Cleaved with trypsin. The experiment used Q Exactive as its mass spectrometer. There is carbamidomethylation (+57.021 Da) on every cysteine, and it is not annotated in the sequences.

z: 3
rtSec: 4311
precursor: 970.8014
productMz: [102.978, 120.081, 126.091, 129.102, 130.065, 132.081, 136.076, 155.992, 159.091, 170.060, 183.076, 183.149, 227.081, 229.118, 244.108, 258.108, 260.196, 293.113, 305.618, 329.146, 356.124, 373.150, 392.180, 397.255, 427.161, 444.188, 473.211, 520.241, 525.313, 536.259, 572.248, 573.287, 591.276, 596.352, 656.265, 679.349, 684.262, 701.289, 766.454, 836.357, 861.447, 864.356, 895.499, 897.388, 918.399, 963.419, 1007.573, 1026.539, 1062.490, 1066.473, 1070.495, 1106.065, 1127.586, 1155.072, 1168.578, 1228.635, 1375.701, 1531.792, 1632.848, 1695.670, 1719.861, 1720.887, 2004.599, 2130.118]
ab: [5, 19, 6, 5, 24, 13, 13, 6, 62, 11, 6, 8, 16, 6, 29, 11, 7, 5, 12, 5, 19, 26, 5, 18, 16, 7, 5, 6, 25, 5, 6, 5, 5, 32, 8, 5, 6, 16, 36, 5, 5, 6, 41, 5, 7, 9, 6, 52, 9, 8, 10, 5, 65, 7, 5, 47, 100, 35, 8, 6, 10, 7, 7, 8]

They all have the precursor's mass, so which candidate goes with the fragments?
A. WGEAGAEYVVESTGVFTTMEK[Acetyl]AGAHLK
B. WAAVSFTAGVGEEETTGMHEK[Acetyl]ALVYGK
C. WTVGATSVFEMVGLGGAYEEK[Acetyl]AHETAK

Best fit: A

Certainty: near certain
Explained peaks: [(260.196, "y2+"), (397.255, "y3+"), (525.313, "y5+"), (596.352, "y6+"), (766.454, "y7+"), (895.499, "y8+"), (1026.539, "y9+"), (1127.586, "y10+"), (1228.635, "y11+"), (1375.701, "y12+"), (1531.792, "y14+"), (1632.848, "y15+"), (1719.861, "y16+"), (244.108, "b2+"), (373.150, "b3+"), (444.188, "b4+"), (572.248, "b6+"), (701.289, "b7+"), (864.356, "b8+"), (963.419, "b9+"), (1062.490, "b10+"), (129.102, "y1-H2O+"), (679.349, "y12-H2O++"), (836.357, "a8+"), (229.118, "VE internal"), (258.108, "GEA internal"), (293.113, "EY internal"), (329.146, "EAGA internal"), (392.180, "EYV internal"), (120.081, "imm(F)"), (126.091, "imm(K(ac)-NH3)"), (136.076, "imm(Y)"), (159.091, "imm(W)")]